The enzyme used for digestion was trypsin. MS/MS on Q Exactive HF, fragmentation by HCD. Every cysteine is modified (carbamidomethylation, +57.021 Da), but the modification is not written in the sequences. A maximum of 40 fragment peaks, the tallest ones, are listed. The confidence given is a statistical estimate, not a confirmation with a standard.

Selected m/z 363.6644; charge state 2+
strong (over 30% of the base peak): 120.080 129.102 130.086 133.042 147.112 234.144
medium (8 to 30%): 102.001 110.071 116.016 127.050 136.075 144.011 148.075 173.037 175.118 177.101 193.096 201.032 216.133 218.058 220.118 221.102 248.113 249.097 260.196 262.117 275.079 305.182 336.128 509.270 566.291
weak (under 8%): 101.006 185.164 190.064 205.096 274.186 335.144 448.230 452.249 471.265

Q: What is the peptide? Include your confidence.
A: CGGFASK
Match probability: 99%

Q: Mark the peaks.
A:
120.08  F immonium
129.10  y(1)-H2O
130.09  y(1)-NH3
133.04  a(1)
147.11  y(1)
177.10  internal GF-CO
190.06  a(2)
205.10  internal GF
216.13  y(2)-H2O
218.06  b(2)
234.14  y(2)
262.12  internal GGF
275.08  b(3)
305.18  y(3)
452.25  y(4)
509.27  y(5)
566.29  y(6)

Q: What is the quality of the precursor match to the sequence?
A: We calculate m/z 363.6656, so the error is -3.3 ppm.

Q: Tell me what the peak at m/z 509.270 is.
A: That peak, m/z 509.270, is y(5): the last 5 residues (GFASK), charge 1+.

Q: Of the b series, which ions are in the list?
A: b2 and b3.

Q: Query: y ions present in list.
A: y1, y2, y3, y4, y5 and y6.